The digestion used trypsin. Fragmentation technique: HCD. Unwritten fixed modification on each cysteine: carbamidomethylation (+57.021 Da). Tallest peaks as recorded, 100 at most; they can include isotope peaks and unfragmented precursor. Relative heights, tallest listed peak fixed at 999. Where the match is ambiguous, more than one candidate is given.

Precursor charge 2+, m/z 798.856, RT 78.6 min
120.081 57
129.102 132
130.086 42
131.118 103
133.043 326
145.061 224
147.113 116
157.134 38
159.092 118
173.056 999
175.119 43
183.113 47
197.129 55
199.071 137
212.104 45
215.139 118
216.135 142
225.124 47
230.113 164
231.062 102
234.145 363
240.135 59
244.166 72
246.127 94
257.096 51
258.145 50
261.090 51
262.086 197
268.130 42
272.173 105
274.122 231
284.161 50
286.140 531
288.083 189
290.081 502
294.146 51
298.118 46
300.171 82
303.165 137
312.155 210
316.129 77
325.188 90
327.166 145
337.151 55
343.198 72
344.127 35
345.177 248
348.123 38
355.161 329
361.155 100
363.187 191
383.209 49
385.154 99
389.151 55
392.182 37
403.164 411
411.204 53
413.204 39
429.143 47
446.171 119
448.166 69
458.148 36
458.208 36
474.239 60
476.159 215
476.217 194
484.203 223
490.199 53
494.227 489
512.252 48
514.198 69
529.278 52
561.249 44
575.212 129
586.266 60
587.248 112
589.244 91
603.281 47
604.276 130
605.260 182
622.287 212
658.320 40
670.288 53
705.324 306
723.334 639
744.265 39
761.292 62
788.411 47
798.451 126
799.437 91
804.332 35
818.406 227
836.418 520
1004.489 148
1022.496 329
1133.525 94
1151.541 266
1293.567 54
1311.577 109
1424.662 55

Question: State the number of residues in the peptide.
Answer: 12 amino acid residues.

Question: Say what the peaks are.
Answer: y1-H2O+ at 129.102, y1-NH3+ at 130.086, imm. C(cam) at 133.043, a1+ at 145.061, y1+ at 147.113, imm. W at 159.092, b1+ at 173.056, internal LT-H2O at 197.129, internal TQ-H2O at 212.104, internal LT at 215.139, y2-H2O+ at 216.135, internal TQ at 230.113, y2+ at 234.145, internal LC-CO at 246.127, a2+ at 258.145, internal ME at 261.090, internal CE-CO at 262.086, b2-H2O+ at 268.130, internal LC at 274.122, b2+ at 286.140, internal CE at 290.081, internal EW-H2O at 298.118, internal WL at 300.171, internal EW at 316.129, internal LTQ-H2O at 325.188, internal LTQ at 343.198, y3-H2O+ at 345.177, internal MES at 348.123, internal TQM at 361.155, y3+ at 363.187, internal LCE-H2O at 385.154, internal QME at 389.151, internal LCE at 403.164, b3+ at 446.171, internal CEW-H2O at 458.148, internal LTQM at 474.239, internal CEW at 476.159, y4-H2O+ at 476.217, internal TQME at 490.199, y4+ at 494.227, internal WLTQ at 529.278, b4+ at 575.212, internal LCEW at 589.244, y5-H2O+ at 604.276, y5-NH3+ at 605.260, y5+ at 622.287, y6-H2O+ at 705.324, y6+ at 723.334, b5+ at 761.292, y7-H2O+ at 818.406, y7+ at 836.418, y8-H2O+ at 1004.489, y8+ at 1022.496, y9-H2O+ at 1133.525, y9+ at 1151.541, y10-H2O+ at 1293.567, y10+ at 1311.577, y11+ at 1424.662

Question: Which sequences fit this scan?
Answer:
  (carb)-ELCEWLTQMESK 99%

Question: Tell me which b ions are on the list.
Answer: b1, b2, b3, b4 and b5.